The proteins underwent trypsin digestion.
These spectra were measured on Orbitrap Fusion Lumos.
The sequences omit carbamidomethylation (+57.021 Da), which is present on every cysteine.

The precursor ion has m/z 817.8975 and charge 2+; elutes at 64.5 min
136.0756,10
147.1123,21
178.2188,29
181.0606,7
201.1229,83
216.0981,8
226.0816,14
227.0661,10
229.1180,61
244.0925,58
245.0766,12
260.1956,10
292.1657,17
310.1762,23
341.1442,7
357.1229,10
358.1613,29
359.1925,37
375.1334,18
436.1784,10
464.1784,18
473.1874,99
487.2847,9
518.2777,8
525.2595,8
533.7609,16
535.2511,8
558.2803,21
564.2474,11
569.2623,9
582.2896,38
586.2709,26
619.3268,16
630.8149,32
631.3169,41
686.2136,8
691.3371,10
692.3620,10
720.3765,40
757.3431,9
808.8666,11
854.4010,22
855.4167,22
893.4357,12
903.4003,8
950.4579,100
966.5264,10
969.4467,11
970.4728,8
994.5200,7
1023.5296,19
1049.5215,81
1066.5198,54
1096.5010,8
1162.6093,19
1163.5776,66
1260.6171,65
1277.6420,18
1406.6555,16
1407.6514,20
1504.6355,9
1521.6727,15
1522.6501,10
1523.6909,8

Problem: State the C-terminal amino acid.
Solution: K (lysine).

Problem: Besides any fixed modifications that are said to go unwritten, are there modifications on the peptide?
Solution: No, none.

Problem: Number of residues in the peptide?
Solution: Residues: 15.

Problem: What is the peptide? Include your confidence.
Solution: DLEDIVGGGEYKPDK
Confidence: 99%

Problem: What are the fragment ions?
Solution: 147.11 y1; 359.19 y3; 487.28 y4; 893.44 y8; 950.46 y9; 1049.52 y10; 525.26 y10 2+; 1162.61 y11; 1277.64 y12; 229.12 b2; 358.16 b3; 473.19 b4; 586.27 b5; 1260.62 y12-NH3; 630.81 y12-NH3 2+; 201.12 a2; 558.28 a5; 227.07 internal ED-H2O; 245.08 internal ED; 292.17 internal YK; 136.08 imm(Y); 631.32 y12-NH3 2+ iso1
Likely interfering peptide: QDMPPPGGYGPIDYK (2+, m/z 817.88): 244.09 b2; 310.18 y2; 375.13 b3; 692.36 y6; 1066.52 y10; 1163.58 y11